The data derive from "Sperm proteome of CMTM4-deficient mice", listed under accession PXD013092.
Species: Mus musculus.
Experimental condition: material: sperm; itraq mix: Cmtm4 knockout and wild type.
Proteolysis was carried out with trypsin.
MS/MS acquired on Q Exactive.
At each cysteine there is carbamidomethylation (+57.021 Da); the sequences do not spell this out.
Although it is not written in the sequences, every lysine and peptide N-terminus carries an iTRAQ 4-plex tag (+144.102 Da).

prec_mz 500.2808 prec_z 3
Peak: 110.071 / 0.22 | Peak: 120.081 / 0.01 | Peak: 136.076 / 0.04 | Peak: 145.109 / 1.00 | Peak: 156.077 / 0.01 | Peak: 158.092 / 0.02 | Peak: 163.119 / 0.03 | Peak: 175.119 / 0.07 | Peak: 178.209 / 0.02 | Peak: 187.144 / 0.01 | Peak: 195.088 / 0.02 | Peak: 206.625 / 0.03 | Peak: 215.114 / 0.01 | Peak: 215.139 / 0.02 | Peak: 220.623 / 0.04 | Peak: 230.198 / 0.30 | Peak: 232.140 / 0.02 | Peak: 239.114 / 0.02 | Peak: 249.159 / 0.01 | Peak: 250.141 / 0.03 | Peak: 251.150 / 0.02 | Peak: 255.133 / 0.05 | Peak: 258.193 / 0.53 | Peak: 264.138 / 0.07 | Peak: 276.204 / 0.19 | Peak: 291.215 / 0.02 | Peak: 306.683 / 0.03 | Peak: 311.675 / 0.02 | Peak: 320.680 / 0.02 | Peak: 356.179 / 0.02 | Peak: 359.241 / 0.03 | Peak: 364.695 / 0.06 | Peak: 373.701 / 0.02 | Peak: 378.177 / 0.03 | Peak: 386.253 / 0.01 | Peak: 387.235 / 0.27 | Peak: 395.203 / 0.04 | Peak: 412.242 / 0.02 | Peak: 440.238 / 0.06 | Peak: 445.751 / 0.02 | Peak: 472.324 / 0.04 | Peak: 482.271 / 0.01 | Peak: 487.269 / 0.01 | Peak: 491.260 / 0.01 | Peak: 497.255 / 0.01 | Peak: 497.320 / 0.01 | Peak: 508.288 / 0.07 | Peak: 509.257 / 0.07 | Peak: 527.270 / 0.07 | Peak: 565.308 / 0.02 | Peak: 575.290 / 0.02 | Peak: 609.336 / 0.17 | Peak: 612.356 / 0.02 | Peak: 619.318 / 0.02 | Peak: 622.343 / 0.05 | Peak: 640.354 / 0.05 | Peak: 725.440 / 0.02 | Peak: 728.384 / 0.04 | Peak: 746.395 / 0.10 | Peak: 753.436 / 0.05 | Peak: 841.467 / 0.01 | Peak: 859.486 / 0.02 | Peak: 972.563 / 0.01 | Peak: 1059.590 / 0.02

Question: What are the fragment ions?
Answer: 175.119 (y1 +R), 232.140 (y2 +G), 395.203 (y3 +Y), 508.288 (y4 +L), 609.336 (y5 +T), 746.395 (y6 +H), 373.701 (y6(2+)), 859.486 (y7 +L), 972.563 (y8 +L), 1059.590 (y9 +S), 440.238 (b3 +TGH), 220.623 (b3(2+)), 527.270 (b4 +S), 264.138 (b4(2+)), 640.354 (b5 +L), 320.680 (b5(2+)), 753.436 (b6 +L), 445.751 (b7(2+) +H), 158.092 (y1-NH3), 215.114 (y2-NH3), 378.177 (y3-NH3), 491.260 (y4-NH3), 728.384 (y6-H2O), 364.695 (y6-H2O(2+)), 841.467 (y7-H2O), 509.257 (b4-H2O), 255.133 (b4-H2O(2+)), 622.343 (b5-H2O), 311.675 (b5-H2O(2+)), 487.269 (b8-H2O(2+)), 412.242 (a3), 612.356 (a5), 725.440 (a6), 110.071 (immonium H), 136.076 (immonium Y), 145.109 (tag ion)

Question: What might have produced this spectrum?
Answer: TGHSLLHTLYGR (almost certain)

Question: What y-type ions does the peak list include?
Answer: y1, y2, y3, y4, y5, y6, y7, y8 and y9.

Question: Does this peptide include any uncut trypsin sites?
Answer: No site was missed.

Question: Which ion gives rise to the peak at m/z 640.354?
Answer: m/z 640.354: b5, the first 5 residues (TGHSL), charge 1+.